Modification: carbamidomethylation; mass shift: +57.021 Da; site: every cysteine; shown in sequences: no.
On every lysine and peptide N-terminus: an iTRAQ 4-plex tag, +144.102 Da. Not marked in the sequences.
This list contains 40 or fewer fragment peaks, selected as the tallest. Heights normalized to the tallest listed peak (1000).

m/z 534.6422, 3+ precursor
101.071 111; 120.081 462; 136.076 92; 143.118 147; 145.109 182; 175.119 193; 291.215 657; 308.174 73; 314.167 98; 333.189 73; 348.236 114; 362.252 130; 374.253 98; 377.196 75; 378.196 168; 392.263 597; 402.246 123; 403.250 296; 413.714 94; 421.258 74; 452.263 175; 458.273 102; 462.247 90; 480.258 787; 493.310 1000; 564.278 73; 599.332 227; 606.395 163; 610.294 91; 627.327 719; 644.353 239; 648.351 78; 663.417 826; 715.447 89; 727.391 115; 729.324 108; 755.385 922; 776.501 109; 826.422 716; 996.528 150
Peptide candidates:
- TSFFQALGITTK, near certain, 99%
Modifications: only the fixed ones | Chemical formula: C69[13C]6H120N16[15N]2O20 | Calculated mass: 1600.9068 Da | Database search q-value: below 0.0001 | Taxon: Mus musculus
Identified fragments: 291.215 y(1) +K; 392.263 y(2) +T; 493.310 y(3) +T; 606.395 y(4) +I; 663.417 y(5) +G; 776.501 y(6) +L; 333.189 b(2) +TS; 480.258 b(3) +F; 627.327 b(4) +F; 755.385 b(5) +Q; 826.422 b(6) +A; 996.528 b(8) +LG; 374.253 y(2)-H2O; 462.247 b(3)-H2O; 452.263 a(3); 599.332 a(4); 727.391 a(5); 101.071 immonium Q; 120.081 immonium F; 145.109 whole tag

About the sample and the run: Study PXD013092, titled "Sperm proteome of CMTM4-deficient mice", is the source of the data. This one is from Mus musculus. Recorded for this sample: material: sperm; itraq mix: Cmtm4 knockout and wild type. The proteins had been digested by trypsin. Data were collected on Q Exactive.